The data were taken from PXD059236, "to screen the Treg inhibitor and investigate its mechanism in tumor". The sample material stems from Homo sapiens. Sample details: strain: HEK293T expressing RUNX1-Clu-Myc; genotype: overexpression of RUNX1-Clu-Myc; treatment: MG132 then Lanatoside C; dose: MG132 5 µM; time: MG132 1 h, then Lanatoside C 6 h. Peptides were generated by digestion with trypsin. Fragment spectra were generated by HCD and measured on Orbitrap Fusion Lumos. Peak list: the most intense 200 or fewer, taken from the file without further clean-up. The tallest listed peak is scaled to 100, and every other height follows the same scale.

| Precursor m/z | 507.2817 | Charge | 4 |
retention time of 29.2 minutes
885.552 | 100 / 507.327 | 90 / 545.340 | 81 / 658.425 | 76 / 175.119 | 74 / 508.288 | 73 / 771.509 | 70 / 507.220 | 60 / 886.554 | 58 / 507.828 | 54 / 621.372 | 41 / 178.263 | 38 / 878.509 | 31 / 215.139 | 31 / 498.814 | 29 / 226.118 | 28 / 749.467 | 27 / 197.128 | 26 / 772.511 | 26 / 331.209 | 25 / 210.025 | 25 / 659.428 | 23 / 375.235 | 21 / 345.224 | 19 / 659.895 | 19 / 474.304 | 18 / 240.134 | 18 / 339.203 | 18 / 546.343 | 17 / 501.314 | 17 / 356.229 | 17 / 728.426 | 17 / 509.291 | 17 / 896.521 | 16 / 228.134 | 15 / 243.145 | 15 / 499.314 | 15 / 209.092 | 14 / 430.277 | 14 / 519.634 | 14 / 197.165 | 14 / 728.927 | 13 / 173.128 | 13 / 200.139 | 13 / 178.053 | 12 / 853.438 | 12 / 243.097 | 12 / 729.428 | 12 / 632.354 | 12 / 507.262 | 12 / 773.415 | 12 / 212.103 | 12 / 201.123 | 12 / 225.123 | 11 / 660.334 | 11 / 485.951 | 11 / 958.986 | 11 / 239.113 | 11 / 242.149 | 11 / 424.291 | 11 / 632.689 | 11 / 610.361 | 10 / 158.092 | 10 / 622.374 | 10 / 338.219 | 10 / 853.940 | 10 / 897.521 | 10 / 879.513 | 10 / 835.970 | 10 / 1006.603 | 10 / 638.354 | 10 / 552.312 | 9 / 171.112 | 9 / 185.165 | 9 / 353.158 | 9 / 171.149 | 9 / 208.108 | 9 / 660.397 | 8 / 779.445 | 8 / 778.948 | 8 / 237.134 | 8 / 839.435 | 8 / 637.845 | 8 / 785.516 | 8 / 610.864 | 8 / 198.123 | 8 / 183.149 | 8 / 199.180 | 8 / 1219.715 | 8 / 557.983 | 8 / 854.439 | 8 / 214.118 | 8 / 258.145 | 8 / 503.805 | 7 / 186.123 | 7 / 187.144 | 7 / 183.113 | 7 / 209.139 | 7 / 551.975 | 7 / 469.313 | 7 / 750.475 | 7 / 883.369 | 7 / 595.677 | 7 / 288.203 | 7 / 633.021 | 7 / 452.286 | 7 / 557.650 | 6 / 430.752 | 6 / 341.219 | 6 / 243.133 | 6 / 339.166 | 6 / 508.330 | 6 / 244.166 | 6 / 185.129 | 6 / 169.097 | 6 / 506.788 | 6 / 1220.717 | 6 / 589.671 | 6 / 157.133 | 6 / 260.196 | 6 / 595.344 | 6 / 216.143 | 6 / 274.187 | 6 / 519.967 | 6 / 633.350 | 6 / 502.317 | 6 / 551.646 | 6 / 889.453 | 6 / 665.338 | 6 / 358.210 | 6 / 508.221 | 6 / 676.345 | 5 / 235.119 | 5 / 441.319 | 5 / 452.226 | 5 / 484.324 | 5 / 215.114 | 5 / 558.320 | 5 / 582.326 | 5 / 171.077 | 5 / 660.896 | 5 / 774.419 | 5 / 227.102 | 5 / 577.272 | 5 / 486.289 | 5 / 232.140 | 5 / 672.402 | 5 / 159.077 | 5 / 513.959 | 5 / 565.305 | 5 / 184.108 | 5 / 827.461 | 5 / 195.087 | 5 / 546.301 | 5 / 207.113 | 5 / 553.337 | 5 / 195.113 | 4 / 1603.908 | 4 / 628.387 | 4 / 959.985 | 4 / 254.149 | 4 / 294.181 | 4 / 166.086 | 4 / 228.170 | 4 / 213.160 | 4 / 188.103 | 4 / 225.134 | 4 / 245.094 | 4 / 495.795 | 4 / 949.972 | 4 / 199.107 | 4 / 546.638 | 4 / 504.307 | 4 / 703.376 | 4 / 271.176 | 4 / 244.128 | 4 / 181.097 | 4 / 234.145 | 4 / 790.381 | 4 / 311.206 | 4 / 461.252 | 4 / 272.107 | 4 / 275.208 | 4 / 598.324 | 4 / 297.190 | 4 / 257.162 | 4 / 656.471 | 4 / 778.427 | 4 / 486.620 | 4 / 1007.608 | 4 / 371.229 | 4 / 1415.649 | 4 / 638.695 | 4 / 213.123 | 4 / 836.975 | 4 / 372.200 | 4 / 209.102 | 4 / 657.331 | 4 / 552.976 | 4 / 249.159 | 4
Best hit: [Acetyl]-AELNTHVNVKEKIYAVR (prob. 99%)
Precursor error: -1.5 ppm; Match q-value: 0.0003; Source protein: SPATS2-like protein (SPATS2L, Q9NUQ6); Location: 2-18; Protein's organism: Homo sapiens; Precursor neutral mass: 2025.098 Da; Order not shown by the fragments: I13-Y14
Fragment matches: 158.092 y1-17, 175.119 y1, 243.097 b2, 257.162 y2-17, 274.187 y2, 345.224 y3, 353.158 internal-NTH, 371.229 internal-EKI, 375.235 y6^2, 430.752 y7-18^2, 452.226 internal-NTHV, 485.951 y12^3, 486.289 y12^3+i, 486.620 y12^3+2i, 503.805 y8^2, 504.307 y8^2+i, 519.634 y13^3, 519.967 y13^3+i, 553.337 y9^2, 557.650 y14^3, 557.983 y14^3+i, 558.320 y14^3+2i, 595.344 y15^3, 595.677 y15^3+i, 610.361 y10^2, 610.864 y10^2+i, 621.372 y5, 622.374 y5+i, 638.354 y16^3, 659.895 y11^2, 660.397 y11^2+i, 660.896 y11^2+2i, 703.376 b12^2, 728.426 y12^2, 728.927 y12^2+i, 729.428 y12^2+2i, 749.467 y6, 750.475 y6+i, 778.948 y13^2, 779.445 y13^2+i, 827.461 y14-17^2, 835.970 y14^2, 878.509 y7, 879.513 y7+i, 1006.603 y8, 1007.608 y8+i, 1219.715 y10, 1220.717 y10+i